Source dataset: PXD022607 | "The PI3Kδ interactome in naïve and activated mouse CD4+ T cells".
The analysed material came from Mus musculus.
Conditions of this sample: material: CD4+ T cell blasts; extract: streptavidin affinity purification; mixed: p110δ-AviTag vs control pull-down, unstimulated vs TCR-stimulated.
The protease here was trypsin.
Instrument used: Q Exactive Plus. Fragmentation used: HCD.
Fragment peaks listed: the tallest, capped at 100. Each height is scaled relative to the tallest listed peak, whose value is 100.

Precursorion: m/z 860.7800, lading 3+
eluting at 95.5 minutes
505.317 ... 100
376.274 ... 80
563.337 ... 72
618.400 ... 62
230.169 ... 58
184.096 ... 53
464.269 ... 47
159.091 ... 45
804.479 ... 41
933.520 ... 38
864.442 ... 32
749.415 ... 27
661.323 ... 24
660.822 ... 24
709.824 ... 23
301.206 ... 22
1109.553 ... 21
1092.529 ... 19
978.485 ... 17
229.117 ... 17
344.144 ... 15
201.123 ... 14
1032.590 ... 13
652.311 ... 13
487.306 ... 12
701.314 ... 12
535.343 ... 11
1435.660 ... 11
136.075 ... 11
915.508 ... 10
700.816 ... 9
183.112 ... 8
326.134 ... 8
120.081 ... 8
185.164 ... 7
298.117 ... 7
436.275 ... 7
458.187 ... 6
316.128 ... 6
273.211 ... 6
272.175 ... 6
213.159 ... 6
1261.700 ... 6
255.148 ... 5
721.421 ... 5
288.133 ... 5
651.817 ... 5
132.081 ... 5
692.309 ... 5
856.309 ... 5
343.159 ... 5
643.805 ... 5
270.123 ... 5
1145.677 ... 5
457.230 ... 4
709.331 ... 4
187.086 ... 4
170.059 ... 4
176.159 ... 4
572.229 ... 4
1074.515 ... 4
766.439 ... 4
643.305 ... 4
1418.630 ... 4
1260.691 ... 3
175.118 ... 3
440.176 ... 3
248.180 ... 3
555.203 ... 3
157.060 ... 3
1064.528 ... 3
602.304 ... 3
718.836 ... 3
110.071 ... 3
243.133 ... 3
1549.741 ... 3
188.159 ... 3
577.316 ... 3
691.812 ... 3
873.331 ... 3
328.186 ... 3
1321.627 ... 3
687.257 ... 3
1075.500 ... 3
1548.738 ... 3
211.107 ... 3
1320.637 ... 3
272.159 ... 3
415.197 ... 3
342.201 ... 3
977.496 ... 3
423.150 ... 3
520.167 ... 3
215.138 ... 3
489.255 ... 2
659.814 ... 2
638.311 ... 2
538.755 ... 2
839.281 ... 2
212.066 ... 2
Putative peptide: [+229.1629]-AYVWDNNK[+100.0160]DLVEWLEK[+229.1629] (probable, 90%)
Mods: a TMT 6/10/11-plex tag on the N-terminus, succinylation on K8 and a TMT 6/10/11-plex tag on K16
Chemical formula: C114[13C]8H180N24[15N]2O35
Calculated mass: 2579.3313 Da
Bond coverage: 15 of 15
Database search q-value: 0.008
Source protein: Acetyl-CoA carboxylase 1 (Acaca, Q5SWU9)
Protein's organism: Mus musculus
Measured neutral mass: 2579.318 Da
Residues the ladder does not order: none
Interpreted peaks: 505.317: y2, 376.274: y1, 563.337: b3, 618.400: y3, 230.169: tag ion, 464.269: b2, 159.091: imm W, 804.479: y4, 933.520: y5, 864.442: b5, 749.415: b4, 661.323: b8++ iso1, 660.822: b8++, 709.824: b9-NH3++, 301.206: b1, 1092.529: b7, 978.485: b6, 229.117: int. DL, 344.144: int. K[+100.0160]D, 201.123: int. DL-CO, 1032.590: y6, 652.311: b8-NH3++, 487.306: y2-H2O, 535.343: a3, 1435.660: b9, 136.075: imm Y, 915.508: y5-H2O, 185.164: int. LV-CO, 298.117: int. EW-H2O, 436.275: a2, 458.187: int. NK[+100.0160]D, 316.128: int. EW, 273.211: a1, 213.159: int. LV, 721.421: a4, 288.133: int. EW-CO, 651.817: b8-H2O++, 343.159: int. NK[+100.0160], 1145.677: y7, 457.230: int. K[+100.0160]DL, 709.331: b9-H2O++, 572.229: int. DNNK[+100.0160], 1074.515: b7-H2O, 1418.630: b9-NH3, 1260.691: y8, 1064.528: a7, 243.133: int. LE, 1549.741: b10 iso1, 328.186: int. DLV, 1075.500: b7-NH3, 1548.738: b10, 1320.637: b8, 415.197: int. VEW, 342.201: int. LVE, 215.138: int. LE-CO